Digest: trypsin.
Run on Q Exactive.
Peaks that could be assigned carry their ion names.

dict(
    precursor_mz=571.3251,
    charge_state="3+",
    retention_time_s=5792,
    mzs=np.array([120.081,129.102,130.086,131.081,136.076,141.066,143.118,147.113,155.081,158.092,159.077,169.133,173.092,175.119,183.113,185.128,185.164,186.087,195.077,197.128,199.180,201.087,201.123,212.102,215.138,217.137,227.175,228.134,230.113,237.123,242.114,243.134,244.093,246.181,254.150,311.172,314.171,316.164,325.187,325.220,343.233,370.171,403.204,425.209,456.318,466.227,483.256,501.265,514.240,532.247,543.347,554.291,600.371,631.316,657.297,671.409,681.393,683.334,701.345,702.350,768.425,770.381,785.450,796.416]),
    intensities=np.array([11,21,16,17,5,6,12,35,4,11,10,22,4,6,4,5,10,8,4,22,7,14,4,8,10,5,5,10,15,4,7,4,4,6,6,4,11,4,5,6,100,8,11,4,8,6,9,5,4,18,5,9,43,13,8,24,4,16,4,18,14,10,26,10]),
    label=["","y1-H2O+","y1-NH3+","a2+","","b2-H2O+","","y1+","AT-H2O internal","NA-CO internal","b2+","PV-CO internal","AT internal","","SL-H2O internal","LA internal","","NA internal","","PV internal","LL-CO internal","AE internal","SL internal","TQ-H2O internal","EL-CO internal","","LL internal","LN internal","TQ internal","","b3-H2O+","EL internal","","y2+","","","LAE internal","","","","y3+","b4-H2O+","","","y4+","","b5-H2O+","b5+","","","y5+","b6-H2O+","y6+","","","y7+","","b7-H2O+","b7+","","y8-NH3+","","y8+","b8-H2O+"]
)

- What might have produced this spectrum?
  SATQLAELLNAGSLPVK, probability 0.99
Probable co-eluting peptide: SDVAHFLLQAVENNR (3+, m/z 571.63): 175.119: y1+; 403.204: y3+; 532.247: y4+; 631.316: y5+; 657.297: b6+; 702.350: y6+; 770.381: b7+